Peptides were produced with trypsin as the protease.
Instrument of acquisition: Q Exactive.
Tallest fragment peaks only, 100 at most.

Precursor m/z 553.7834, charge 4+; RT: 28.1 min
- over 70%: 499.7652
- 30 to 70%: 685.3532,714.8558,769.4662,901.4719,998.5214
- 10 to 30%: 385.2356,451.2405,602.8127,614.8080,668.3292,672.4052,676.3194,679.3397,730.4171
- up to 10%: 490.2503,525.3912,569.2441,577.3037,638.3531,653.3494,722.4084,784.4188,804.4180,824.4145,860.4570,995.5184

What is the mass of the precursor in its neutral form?
Mass (neutral) 2211.104 Da, computed as (m/z − 1.00728) × 4.

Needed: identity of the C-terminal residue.
R = arginine.

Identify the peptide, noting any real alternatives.
VKVDENVAETEPPKWWER
Reliability: 99%

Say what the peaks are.
y3 = 490.25; y4 = 676.32; y5 = 804.42; y6 = 901.47; y6 2+ = 451.24; y7 = 998.52; y7 2+ = 499.77; y9 2+ = 614.81; y10 2+ = 679.34; y11 2+ = 714.86; b6 = 685.35; b7 = 784.42; b6-NH3 = 668.33; PPKWWE internal = 824.41

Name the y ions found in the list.
y3, y4, y5, y6, y7, y9, y10 and y11.